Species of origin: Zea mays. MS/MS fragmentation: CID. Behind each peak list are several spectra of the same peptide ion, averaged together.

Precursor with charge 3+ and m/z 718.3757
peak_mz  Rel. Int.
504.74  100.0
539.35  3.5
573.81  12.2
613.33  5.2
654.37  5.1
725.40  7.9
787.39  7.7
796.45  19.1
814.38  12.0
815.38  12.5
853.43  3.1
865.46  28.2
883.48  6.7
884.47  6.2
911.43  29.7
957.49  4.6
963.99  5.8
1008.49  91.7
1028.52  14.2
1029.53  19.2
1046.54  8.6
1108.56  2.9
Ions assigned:
- 814.38: y(7)
- 911.43: y(8)
- 1008.49: y(9)
- 504.74: y(9)^2+
- 539.35: b(5)
- 654.37: b(6)
- 725.40: b(7)
- 796.45: b(8)
- 883.48: b(9)
- 1046.54: b(10)
- 865.46: b(9)-H2O
- 1028.52: b(10)-H2O
- 815.38: y(7) isotope
- 884.47: b(9) isotope
Candidate: IQAIIDAASYVPPPPTEDQK (90%)
Mods: none
Molecular formula: C97H153N23O32
Calculated mass: 2152.1052 Da